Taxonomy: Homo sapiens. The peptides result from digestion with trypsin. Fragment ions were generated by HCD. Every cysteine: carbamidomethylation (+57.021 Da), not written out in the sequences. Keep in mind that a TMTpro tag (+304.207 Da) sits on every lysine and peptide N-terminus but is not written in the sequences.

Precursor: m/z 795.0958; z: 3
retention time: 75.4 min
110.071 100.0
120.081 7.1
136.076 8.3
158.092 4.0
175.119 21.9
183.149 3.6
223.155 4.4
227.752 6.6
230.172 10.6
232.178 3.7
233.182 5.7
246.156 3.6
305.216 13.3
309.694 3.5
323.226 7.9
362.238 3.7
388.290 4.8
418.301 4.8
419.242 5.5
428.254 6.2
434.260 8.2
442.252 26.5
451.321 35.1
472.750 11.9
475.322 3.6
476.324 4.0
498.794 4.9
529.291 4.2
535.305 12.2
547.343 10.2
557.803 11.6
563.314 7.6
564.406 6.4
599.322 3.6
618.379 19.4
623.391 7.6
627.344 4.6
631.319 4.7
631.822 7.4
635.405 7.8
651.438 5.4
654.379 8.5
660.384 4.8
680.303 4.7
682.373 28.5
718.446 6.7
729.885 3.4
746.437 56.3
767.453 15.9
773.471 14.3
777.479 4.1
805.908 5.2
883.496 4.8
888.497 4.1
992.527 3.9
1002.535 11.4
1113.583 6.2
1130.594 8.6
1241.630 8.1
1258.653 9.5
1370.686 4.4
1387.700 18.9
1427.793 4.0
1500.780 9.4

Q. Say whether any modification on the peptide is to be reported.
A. Modifications to report: none.

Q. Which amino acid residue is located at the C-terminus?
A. That is arginine (R).

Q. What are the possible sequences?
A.
  EIAQHLEQQNDLLQMIR: 0.99

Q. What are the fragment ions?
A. y1 175.119, y3 419.242, y5 660.384, y6 773.471, y7 888.497, y8 1002.535, y9 1130.594, y10 1258.653, y11 1387.700, y12 1500.780, b1 434.260, b2 547.343, b3 618.379, b4 746.437, b5 883.496, b5++ 442.252, b6++ 498.794, b7++ 563.314, b8++ 627.344, b11++ 805.908, y1-NH3 158.092, y4-H2O 529.291, y9-NH3 1113.583, y10-NH3 1241.630, y11-NH3 1370.686, b9-H2O++ 682.373, a4 718.446, immonium H 110.071, cleaved tag 305.216

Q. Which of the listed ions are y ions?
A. y1, y3, y5, y6, y7, y8, y9, y10, y11 and y12.

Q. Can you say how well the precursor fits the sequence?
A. m/z (calc) = 795.0956; error = +0.2 ppm.